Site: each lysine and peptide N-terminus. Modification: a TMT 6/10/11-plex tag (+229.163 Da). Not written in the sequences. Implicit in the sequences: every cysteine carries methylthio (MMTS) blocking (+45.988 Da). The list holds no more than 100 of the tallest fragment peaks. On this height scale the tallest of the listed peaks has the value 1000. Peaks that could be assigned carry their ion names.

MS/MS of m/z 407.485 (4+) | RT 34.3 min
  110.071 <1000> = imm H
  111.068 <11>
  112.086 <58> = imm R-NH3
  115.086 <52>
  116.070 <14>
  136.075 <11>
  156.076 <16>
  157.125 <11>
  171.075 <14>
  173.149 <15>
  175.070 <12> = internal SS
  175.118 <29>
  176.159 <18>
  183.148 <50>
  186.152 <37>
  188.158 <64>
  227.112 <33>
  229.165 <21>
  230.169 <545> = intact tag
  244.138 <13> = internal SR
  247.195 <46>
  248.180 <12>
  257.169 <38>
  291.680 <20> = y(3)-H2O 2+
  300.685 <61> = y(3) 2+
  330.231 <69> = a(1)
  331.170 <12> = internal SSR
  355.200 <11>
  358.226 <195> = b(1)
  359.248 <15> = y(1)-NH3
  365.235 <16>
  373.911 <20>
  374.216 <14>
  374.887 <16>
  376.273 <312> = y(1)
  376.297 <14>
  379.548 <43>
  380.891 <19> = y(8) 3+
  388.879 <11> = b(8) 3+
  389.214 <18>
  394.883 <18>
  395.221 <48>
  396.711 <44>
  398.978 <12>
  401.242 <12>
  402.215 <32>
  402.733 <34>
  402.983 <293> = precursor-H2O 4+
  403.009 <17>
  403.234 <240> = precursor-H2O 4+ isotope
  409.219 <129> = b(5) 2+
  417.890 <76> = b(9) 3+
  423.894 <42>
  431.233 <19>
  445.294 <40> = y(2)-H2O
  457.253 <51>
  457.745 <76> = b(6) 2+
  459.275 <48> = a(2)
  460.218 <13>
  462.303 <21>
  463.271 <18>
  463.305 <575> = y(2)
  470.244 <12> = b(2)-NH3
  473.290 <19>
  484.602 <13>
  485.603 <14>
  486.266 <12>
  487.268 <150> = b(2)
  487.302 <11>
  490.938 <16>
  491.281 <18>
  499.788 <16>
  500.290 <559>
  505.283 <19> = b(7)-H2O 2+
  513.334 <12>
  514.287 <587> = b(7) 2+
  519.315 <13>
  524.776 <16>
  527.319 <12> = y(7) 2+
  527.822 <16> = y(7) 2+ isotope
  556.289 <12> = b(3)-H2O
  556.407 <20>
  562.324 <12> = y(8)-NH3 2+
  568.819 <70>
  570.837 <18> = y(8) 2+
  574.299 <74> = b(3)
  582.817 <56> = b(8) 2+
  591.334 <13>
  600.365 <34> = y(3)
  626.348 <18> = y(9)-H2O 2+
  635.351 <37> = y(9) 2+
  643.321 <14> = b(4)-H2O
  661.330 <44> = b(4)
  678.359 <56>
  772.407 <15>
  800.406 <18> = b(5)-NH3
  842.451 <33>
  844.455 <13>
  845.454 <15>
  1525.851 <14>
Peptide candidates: {"QESSRPLHSK": 0.99}
Modifications: only the fixed ones; Intensity explained: 71%; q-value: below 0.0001; Source protein: Tripartite motif-containing protein 54 (Trim54, Q5XIH6); Location: 110-119; Measured neutral mass: 1625.911 Da

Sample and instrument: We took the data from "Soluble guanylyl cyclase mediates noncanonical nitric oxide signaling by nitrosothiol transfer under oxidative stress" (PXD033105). The study covers Mus musculus and Rattus norvegicus. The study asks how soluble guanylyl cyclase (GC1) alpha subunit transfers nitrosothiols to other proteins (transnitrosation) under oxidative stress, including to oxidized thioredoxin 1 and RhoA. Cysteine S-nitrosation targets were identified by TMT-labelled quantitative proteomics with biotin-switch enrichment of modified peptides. Proteolytic enzyme: trypsin. The spectra were recorded on Q Exactive HF.